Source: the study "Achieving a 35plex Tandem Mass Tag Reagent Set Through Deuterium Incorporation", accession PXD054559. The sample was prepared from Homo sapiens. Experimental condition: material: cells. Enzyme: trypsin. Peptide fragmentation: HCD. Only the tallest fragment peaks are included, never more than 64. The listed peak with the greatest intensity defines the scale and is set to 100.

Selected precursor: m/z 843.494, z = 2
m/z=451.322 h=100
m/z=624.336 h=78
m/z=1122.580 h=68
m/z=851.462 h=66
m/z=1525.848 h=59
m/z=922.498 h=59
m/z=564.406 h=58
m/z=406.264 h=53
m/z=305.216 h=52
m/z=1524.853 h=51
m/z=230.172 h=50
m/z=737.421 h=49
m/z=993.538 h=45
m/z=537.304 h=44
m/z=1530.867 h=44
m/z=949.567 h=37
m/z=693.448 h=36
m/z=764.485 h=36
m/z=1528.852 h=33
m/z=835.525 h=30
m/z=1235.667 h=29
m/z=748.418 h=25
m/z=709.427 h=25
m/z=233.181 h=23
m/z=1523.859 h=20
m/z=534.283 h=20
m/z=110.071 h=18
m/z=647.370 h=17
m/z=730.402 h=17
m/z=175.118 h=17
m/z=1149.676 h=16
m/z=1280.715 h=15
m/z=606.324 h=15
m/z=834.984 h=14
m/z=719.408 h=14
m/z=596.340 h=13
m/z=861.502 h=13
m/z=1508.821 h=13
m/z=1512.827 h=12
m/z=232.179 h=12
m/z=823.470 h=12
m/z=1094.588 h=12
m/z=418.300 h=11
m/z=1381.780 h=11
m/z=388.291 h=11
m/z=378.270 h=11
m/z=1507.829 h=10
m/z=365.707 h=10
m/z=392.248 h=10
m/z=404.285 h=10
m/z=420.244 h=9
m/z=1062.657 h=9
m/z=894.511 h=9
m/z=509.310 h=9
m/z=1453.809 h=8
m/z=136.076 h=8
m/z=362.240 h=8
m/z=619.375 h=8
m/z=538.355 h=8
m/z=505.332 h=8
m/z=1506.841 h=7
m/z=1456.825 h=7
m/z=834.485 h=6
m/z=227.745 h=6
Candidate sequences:
  [TMTpro]-TMSINAAELK[TMTpro] - 0.99
Formula: C61[13C]14H130N14[15N]4O22S | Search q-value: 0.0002 | Protein: Protein virilizer homolog (VIRMA, Q69YN4) | Species: Homo sapiens | Order not shown by the fragments: none
Peak assignments:
mz,ion
305.216,whole tag
378.270,a1
406.264,b1
451.322,y1
509.310,a2
537.304,b2
564.406,y2
596.340,a3
606.324,b3-H2O
624.336,b3
693.448,y3
709.427,a4
719.408,b4-H2O
737.421,b4
764.485,y4
823.470,a5
834.485,p-H2O^2
834.984,p-NH3^2
835.525,y5
851.462,b5
894.511,a6
922.498,b6
949.567,y6
993.538,b7
1062.657,y7
1094.588,a8
1122.580,b8
1149.676,y8
1235.667,b9
1280.715,y9